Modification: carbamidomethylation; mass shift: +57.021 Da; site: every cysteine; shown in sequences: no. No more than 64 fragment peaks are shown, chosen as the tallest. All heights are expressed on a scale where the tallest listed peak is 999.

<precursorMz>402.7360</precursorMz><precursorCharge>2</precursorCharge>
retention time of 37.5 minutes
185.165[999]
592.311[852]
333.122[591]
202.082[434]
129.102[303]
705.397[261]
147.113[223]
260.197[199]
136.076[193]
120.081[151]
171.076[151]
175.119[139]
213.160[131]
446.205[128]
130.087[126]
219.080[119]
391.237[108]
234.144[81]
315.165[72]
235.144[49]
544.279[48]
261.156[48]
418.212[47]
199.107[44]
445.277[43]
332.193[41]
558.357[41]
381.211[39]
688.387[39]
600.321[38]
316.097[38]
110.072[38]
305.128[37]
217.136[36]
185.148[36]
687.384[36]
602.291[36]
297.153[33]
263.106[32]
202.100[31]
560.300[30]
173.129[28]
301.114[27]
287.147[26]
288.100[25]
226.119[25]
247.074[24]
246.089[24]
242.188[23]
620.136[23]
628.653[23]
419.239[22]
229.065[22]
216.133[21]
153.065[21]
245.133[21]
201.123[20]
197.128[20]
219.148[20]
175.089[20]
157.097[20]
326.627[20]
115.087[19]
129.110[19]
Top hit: VLSNMIK
Posterior probability: 0.70
Other contenders: nothing close
Fragment matches:
| m/z | ion |
|---|---|
| 129.102 | y1-H2O+ |
| 130.087 | y1-NH3+ |
| 147.113 | y1+ |
| 173.129 | int. LS-CO |
| 185.165 | a2+ |
| 201.123 | int. LS |
| 202.082 | int. SN |
| 213.160 | b2+ |
| 217.136 | int. MI-CO |
| 242.188 | y2-H2O+ |
| 245.133 | int. MI |
| 246.089 | int. NM |
| 260.197 | y2+ |
| 297.153 | int. LSN-H2O |
| 315.165 | int. LSN |
| 333.122 | int. SNM |
| 391.237 | y3+ |
| 446.205 | int. LSNM |
| 592.311 | y5+ |
| 687.384 | y6-H2O+ |
| 705.397 | y6+ |

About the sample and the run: Sample organism: Homo sapiens. The sample was digested using trypsin. Ions fragmented via HCD.